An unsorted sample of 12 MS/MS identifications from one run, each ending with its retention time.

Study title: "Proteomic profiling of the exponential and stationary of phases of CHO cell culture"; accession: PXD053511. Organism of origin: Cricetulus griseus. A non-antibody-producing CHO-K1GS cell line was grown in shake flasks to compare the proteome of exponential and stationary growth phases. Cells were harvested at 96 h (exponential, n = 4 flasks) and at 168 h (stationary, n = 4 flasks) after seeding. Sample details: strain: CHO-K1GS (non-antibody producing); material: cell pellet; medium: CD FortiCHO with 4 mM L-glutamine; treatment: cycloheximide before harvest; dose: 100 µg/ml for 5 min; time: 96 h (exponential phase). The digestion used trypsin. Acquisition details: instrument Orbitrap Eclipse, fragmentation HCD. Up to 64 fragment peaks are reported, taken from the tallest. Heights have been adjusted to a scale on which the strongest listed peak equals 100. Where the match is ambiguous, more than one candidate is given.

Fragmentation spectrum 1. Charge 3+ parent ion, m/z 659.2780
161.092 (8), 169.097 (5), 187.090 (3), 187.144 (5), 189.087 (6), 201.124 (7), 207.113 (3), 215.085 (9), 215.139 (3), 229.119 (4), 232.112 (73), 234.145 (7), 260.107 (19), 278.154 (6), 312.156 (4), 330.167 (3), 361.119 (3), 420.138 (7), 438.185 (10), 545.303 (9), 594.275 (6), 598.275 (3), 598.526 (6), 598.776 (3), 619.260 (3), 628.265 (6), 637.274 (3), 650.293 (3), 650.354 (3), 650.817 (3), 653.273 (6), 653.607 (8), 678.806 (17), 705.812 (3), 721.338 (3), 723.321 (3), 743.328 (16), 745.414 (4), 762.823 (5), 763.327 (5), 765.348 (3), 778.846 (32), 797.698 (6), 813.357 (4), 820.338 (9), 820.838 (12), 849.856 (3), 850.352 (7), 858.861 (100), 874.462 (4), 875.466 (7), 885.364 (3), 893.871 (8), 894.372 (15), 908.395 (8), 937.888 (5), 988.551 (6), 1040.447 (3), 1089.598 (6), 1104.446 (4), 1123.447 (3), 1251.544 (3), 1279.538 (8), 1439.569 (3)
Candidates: {"C(cam)VC(cam)AEGYRQEEGVC(cam)MK": "confident"}
Annotation:
ion	m/z
a2	232.112
b2	260.107
y2	278.154
int(C(cam)AE)	361.119
b3	420.138
y3	438.185
y5	594.275
y10^2	650.293
p-H2O^3	653.273
p-NH3^3	653.607
y11^2	678.806
y6	723.321
y12^2	743.328
y13^2	778.846
y14-H2O^2	849.856
y14-NH3^2	850.352
y14^2	858.861
y15^2	908.395
b12	1439.569
RT: 33.2 min

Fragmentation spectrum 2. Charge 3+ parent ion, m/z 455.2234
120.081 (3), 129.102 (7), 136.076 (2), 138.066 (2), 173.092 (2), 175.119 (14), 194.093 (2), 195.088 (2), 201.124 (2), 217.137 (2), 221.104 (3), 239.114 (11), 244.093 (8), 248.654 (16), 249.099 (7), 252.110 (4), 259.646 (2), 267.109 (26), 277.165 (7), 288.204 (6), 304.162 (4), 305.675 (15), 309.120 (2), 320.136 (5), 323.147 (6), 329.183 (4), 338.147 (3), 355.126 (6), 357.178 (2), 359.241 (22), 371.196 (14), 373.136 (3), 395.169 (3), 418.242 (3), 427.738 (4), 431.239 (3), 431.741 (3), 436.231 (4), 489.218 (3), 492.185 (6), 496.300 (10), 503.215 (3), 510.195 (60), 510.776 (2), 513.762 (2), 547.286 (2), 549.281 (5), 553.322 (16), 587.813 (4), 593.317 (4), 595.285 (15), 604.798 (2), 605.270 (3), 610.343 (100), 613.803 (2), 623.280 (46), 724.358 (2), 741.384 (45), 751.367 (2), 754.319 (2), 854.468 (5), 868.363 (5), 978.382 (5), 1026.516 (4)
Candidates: {"HEAGDIMGGHAIR": "confident"}
Annotation:
ion	m/z
y1	175.119
int(GH)	195.088
a2	239.114
int(AGD)	244.093
y4^2	248.654
b2-H2O	249.099
int(GGH)	252.110
b2	267.109
y5^2	277.165
y2	288.204
y6^2	305.675
b3-H2O	320.136
int(GGHA)	323.147
b3	338.147
int(AGDI)	357.178
y3	359.241
y7^2	371.196
int(EAGD)	373.136
b4	395.169
y8^2	427.738
b5-H2O	492.185
y4	496.300
b10^2	503.215
b5	510.195
y10^2	513.762
y11^2	549.281
y5	553.322
y6-NH3	593.317
a6	595.285
y12-H2O^2	604.798
b6-H2O	605.270
y6	610.343
y12^2	613.803
b6	623.280
y7-NH3	724.358
y7	741.384
b7	754.319
y8	854.468
b9	868.363
y10	1026.516
RT: 26.1 min

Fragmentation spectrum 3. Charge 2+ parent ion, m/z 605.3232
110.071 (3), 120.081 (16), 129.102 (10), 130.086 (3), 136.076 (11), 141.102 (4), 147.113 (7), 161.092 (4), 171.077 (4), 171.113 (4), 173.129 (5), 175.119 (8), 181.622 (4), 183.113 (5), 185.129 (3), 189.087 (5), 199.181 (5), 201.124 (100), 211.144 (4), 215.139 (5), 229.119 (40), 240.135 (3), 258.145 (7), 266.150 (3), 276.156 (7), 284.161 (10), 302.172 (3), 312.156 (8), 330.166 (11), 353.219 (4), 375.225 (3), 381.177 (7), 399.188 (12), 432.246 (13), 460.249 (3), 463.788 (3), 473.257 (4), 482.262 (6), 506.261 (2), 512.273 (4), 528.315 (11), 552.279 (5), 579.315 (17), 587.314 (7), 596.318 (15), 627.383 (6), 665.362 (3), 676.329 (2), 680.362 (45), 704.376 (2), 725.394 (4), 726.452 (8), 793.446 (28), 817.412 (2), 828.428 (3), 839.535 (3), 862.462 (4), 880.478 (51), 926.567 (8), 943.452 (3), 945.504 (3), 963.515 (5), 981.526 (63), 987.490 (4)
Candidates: {"DLTSLTFGVEK": "confident"}
Annotation:
ion	m/z
imm(F)	120.081
y1-H2O	129.102
y1-NH3	130.086
y1	147.113
int(TS-CO)	161.092
int(TS-H2O)	171.077
int(TS)	189.087
a2	201.124
int(LT)	215.139
b2	229.119
y2-H2O	258.145
y2	276.156
a3	302.172
b3-H2O	312.156
b3	330.166
y3	375.225
b4-H2O	399.188
y4	432.246
y9-H2O^2	482.262
b5-H2O	512.273
y5	579.315
p-H2O^2	596.318
y6	680.362
y7	793.446
b8-H2O	817.412
y8-H2O	862.462
y8	880.478
y9-H2O	963.515
y9	981.526
RT: 80.6 min

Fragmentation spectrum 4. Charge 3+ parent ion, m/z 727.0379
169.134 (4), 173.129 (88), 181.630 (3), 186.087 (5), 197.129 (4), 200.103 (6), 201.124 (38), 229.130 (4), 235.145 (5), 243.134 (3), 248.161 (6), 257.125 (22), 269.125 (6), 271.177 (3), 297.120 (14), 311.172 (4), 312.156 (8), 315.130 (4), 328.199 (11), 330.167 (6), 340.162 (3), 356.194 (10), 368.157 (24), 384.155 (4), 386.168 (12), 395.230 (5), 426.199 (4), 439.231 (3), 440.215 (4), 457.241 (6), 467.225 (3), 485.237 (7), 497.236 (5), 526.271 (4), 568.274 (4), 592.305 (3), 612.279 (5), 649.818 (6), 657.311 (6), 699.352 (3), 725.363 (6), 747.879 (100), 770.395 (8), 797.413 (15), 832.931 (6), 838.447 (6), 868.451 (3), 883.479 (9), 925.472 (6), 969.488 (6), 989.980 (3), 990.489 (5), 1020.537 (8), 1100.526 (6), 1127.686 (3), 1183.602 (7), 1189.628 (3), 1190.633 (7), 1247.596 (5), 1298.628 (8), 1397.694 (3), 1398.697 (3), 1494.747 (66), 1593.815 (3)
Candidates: {"SLEGGAAVPVDYHLLMMFTK": "confident"}
Annotation:
ion	m/z
int(VP-CO)	169.134
a2	173.129
int(GGA)	186.087
int(VP)	197.129
int(GAA)	200.103
b2	201.124
int(LE)	243.134
y2	248.161
int(GGAA)	257.125
b3-H2O	312.156
int(EGGA)	315.130
b3	330.167
y3	395.230
b5-H2O	426.199
b6-H2O	497.236
y4	526.271
b7-H2O	568.274
y9^2	592.305
int(PVDYH)	612.279
y10^2	649.818
y5	657.311
y11^2	699.352
int(PVDYHL)	725.363
y12^2	747.879
y6	770.395
y13^2	797.413
y14^2	832.931
y15^2	868.451
y7	883.479
y17^2	925.472
y8	1020.537
y9	1183.602
y10	1298.628
y11	1397.694
y11 iso1	1398.697
y12	1494.747
y13	1593.815
RT: 102.2 min

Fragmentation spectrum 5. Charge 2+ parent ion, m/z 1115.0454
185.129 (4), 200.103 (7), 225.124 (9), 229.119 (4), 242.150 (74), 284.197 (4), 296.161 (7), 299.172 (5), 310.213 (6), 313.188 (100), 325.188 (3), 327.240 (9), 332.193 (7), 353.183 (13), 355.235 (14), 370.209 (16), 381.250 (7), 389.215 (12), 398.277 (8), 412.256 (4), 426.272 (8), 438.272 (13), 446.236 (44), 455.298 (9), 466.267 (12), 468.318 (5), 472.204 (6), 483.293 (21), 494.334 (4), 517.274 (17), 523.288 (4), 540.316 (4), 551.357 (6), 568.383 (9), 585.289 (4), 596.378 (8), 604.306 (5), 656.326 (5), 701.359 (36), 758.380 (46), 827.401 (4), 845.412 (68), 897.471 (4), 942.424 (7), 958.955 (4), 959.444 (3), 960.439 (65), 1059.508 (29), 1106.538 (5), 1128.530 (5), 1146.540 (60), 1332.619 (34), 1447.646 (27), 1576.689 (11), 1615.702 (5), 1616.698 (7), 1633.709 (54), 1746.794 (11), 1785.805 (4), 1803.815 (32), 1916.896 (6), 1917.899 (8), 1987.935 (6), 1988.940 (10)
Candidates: {"IQALGLGEDWSVDSGPSAGGGQK": "confident"}
Annotation:
ion	m/z
int(AL)	185.129
int(QA)	200.103
b2-NH3	225.124
b2	242.150
int(LGL)	284.197
b3-NH3	296.161
b3	313.188
y3	332.193
int(ALGL)	355.235
int(QALG)	370.209
y4	389.215
a4	398.277
b4	426.272
y5	446.236
a5	455.298
b5-NH3	466.267
b5	483.293
y6	517.274
a6	568.383
b6	596.378
y7	604.306
y8	701.359
y9	758.380
y10-H2O	827.401
y10	845.412
b9	897.471
y11-H2O	942.424
y20^2	958.955
y11	960.439
y12	1059.508
p-NH3^2	1106.538
y13-H2O	1128.530
y13	1146.540
y14	1332.619
y15	1447.646
y16	1576.689
y17-H2O	1615.702
y17-NH3	1616.698
y17	1633.709
y18	1746.794
y19-H2O	1785.805
y19	1803.815
y20	1916.896
y20 iso1	1917.899
y21	1987.935
y21 iso1	1988.940
RT: 77.7 min

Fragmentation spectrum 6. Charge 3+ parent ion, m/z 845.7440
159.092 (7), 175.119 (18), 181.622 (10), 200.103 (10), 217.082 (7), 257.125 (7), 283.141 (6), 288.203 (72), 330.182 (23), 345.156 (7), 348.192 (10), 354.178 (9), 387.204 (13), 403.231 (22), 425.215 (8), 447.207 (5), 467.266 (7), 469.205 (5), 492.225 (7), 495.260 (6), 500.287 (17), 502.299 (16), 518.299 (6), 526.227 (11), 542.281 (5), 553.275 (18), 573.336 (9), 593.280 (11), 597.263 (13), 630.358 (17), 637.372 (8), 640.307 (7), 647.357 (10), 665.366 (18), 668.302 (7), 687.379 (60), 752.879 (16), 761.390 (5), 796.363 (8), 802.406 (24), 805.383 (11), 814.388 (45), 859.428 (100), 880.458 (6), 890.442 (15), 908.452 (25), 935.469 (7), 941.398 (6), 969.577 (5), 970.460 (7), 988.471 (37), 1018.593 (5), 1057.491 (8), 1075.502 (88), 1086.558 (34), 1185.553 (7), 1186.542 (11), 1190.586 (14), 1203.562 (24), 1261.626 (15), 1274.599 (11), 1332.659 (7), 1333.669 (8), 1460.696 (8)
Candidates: {"FSLFGLGGEPAGGAAQSEGDGGAVDLR": "confident"}
Annotation:
ion	m/z
y1	175.119
int(AQ)	200.103
int(SE)	217.082
int(AGGA)	257.125
int(PAGG)	283.141
y2	288.203
b3-H2O	330.182
b3	348.192
int(PAGGA)	354.178
y3	403.231
int(PAGGAA)	425.215
a4	467.266
b4	495.260
y4	502.299
y5	573.336
y12-H2O^2	593.280
y6	630.358
a6	637.372
b6-H2O	647.357
b6	665.366
y7	687.379
y8	802.406
y18-H2O^2	805.383
y18^2	814.388
y9	859.428
a9	880.458
b9-H2O	890.442
b9	908.452
y10-H2O	970.460
y10	988.471
y11-H2O	1057.491
y11	1075.502
y12-H2O	1185.553
y12-NH3	1186.542
b13	1190.586
y12	1203.562
b14	1261.626
y13	1274.599
b15	1332.659
b15 iso1	1333.669
RT: 96.3 min

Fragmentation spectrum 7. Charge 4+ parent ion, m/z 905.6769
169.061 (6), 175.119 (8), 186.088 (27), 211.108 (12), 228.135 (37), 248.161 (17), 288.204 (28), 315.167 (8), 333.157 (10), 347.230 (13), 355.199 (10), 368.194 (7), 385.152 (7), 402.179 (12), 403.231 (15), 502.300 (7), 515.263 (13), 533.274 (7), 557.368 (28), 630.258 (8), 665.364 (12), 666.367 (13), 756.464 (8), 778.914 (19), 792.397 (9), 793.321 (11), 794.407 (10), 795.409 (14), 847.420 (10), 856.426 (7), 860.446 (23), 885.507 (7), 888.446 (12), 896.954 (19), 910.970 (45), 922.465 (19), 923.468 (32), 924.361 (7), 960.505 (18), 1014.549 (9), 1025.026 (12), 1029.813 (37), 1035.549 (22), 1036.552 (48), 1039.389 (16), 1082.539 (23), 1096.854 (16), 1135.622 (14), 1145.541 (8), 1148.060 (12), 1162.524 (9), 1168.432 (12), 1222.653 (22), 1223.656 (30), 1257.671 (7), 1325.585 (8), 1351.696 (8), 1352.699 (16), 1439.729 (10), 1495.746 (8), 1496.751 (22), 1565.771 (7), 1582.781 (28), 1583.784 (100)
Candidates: {"ANFSLPEKC(cam)DYMDEVTYGELDKEEAQPIVTK": "confident"}
Annotation:
ion	m/z
b2-NH3	169.061
b2	186.088
y2	248.161
b3	333.157
y3	347.230
int(PEK)	355.199
b4-H2O	402.179
b5-H2O	515.263
b5	533.274
y5	557.368
int(PEKC(cam)D)	630.258
y7	756.464
y14^2	778.914
int(PEKC(cam)DY)	793.321
y15^2	860.446
y8	885.507
y16^2	910.970
y17^2	960.505
y9	1014.549
y18^2	1025.026
y26^3	1029.813
y19^2	1082.539
y29^3	1145.541
y20^2	1148.060
b10	1162.524
y11	1257.671
b11	1325.585
Probably mixed in: VQSGSESVIQEYVDLR/2 at m/z 904.96, with y1 175.119, b2 228.135, y2 288.204, b3 315.167, y3 403.231, y4 502.300, y5 665.364, y6 794.407, y7 922.465, y8 1035.549
RT: 78.0 min

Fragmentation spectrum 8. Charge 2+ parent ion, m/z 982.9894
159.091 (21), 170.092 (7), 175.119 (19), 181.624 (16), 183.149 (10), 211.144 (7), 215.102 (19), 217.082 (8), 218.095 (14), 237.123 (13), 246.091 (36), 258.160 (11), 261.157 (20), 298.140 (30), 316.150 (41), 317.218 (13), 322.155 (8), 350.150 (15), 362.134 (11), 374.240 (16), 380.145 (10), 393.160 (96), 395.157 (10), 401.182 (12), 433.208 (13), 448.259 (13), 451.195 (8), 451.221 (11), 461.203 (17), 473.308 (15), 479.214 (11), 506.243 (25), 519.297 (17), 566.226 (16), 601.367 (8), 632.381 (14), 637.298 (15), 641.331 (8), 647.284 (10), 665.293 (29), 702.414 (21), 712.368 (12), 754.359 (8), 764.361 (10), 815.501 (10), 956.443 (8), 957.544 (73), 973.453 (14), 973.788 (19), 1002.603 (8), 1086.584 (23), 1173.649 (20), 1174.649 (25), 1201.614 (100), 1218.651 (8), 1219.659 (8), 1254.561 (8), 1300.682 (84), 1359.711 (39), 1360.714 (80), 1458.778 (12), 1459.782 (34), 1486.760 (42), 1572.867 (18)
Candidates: {"VDTYWVDEPEVLAMAVK": "confident"}
Annotation:
ion	m/z
imm(W)	159.091
b2	215.102
int(DT)	217.082
b3-H2O	298.140
b3	316.150
y3	317.218
int(YW-CO)	322.155
int(YW)	350.150
int(DTY-H2O)	362.134
int(DTY)	380.145
int(WVD)	401.182
y4	448.259
int(TYW)	451.195
a4	451.221
b4-H2O	461.203
b4	479.214
y5	519.297
int(DTYW)	566.226
y6	632.381
a5	637.298
int(PEVLAM)	641.331
b5-H2O	647.284
b5	665.293
b6	764.361
y9	957.544
y10	1086.584
y11	1201.614
y12	1300.682
y13	1486.760
Probably mixed in: NMFLVGEGDSVITQVLNK/2 at m/z 982.51, with b2 246.091, y2 261.157, y3 374.240, b3 393.160, y4 473.308, b4 506.243, y5 601.367, y6 702.414, y7 815.501, y11 1173.649, y13 1359.711, y14 1458.778
RT: 103.4 min

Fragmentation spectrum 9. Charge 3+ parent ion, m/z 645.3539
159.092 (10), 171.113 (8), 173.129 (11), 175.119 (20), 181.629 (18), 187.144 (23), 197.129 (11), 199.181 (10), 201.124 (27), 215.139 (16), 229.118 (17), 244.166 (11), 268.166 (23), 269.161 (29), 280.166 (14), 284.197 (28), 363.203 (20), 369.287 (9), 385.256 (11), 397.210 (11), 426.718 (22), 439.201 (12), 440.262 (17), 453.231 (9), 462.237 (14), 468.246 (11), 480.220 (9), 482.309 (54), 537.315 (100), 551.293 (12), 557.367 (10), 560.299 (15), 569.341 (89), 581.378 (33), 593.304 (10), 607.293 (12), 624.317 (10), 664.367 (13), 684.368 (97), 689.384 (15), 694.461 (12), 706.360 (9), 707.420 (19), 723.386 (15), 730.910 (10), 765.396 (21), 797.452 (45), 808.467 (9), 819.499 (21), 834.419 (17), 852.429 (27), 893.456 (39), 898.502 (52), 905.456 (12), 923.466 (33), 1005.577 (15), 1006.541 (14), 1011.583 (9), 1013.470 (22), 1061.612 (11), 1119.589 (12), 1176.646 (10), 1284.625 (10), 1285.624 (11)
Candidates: {"QPVMPAVEALTLDSPPLR": "confident"}
Annotation:
ion	m/z
int(AV)	171.113
y1	175.119
int(LT-CO)	187.144
int(PV)	197.129
int(VE-CO)	201.124
int(LT)	215.139
int(VE)	229.118
int(PAV)	268.166
y3	385.256
int(PAVE)	397.210
b4-NH3	439.201
int(PAVEA)	468.246
y4	482.309
y5	569.341
b6-NH3	607.293
b6	624.317
y6	684.368
b7-NH3	706.360
b7	723.386
y14-H2O^2	730.910
y7	797.452
b8-H2O	834.419
b8	852.429
y8	898.502
b9-H2O	905.456
b9	923.466
y9	1011.583
b11-H2O	1119.589
RT: 95.3 min

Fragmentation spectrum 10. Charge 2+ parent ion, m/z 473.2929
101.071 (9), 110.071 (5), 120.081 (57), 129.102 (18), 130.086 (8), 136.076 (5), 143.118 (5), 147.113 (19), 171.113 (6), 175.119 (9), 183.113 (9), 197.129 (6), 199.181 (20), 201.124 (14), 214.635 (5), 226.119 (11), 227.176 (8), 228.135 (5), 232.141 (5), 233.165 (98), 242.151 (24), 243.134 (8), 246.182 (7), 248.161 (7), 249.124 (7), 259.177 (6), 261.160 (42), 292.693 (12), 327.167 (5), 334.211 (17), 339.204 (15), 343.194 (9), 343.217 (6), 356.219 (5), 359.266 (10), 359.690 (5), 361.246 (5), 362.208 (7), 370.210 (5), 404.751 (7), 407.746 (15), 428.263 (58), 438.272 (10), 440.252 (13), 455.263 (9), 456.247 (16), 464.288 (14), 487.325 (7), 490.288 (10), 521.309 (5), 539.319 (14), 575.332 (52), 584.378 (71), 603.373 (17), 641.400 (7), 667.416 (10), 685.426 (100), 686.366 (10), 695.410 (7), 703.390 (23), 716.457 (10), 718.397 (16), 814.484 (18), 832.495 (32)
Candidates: {"LFTPQLVK": "confident"}
Annotation:
ion	m/z
imm(Q)	101.071
imm(F)	120.081
y1-H2O	129.102
y1-NH3	130.086
y1	147.113
int(PQ)	226.119
a2	233.165
int(QL)	242.151
y2	246.182
int(FT)	249.124
b2	261.160
y5^2	292.693
int(TPQ)	327.167
a3	334.211
int(PQL)	339.204
y6^2	343.217
y3	359.266
b3	362.208
y7-H2O^2	407.746
int(PQLV)	438.272
int(TPQL)	440.252
p-H2O^2	464.288
y4	487.325
y5	584.378
y6-H2O	667.416
y6	685.426
y7-H2O	814.484
y7	832.495
RT: 58.1 min

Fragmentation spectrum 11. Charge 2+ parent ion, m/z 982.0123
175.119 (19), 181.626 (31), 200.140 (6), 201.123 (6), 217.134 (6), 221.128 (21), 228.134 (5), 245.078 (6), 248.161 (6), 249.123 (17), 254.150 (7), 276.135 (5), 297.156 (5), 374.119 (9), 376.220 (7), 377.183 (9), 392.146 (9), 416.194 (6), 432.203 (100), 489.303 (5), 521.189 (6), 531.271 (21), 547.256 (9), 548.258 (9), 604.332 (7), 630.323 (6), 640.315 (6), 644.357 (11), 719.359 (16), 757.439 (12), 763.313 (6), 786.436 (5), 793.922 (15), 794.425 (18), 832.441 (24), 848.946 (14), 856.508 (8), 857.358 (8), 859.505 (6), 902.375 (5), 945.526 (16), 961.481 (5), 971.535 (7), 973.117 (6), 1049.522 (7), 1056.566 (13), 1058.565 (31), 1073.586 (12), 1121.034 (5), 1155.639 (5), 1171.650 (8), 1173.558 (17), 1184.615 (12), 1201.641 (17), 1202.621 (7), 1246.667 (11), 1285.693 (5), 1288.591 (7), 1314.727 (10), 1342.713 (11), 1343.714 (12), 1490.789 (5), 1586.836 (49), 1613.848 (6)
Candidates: {"TFQPFGNISDVLLVPC(cam)R": "confident"}
Annotation:
ion	m/z
y1	175.119
int(NI-CO)	200.140
int(IS)	201.123
a2	221.128
int(NI)	228.134
b2	249.123
int(FQ)	276.135
b3	377.183
int(PFGN)	416.194
y3	432.203
y4	531.271
y5	644.357
y6	757.439
y14^2	793.922
y14^2 iso1	794.425
y15-H2O^2	848.946
y7	856.508
y8	971.535
y9	1058.565
y10	1171.650
y11	1285.693
y12	1342.713
y12 iso1	1343.714
y14	1586.836
RT: 107.7 min

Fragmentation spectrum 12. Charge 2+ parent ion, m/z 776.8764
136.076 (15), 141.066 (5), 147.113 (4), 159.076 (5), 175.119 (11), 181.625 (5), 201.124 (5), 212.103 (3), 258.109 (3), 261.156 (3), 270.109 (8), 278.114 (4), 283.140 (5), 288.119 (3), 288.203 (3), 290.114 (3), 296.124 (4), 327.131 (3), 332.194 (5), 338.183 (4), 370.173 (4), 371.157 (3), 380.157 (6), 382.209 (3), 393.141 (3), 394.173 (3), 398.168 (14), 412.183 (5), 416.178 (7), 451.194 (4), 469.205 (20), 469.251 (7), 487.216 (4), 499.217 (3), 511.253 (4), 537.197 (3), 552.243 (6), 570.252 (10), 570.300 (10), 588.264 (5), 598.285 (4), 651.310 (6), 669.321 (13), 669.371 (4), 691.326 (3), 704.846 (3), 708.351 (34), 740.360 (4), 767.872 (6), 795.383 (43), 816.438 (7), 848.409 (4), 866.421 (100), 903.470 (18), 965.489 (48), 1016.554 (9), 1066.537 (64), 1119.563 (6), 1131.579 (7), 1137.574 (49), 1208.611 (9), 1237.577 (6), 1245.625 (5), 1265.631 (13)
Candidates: {"GTEGAATVASPC(cam)LYR": "confident"}
Annotation:
ion	m/z
imm(Y)	136.076
b2-H2O	141.066
b2	159.076
y1	175.119
int(TV)	201.124
int(EGA)	258.109
b3-H2O	270.109
b3	288.119
b4-H2O	327.131
y2	338.183
b5-H2O	398.168
b5	416.178
b6-H2O	469.205
b6	487.216
b7-H2O	570.252
b7	588.264
b8-H2O	669.321
y5-NH3	691.326
y5	708.351
b9-H2O	740.360
p-H2O^2	767.872
y6	795.383
y7-H2O	848.409
y7	866.421
y8	965.489
y9	1066.537
y10-H2O	1119.563
y10	1137.574
y11	1208.611
y12	1265.631
RT: 48.1 min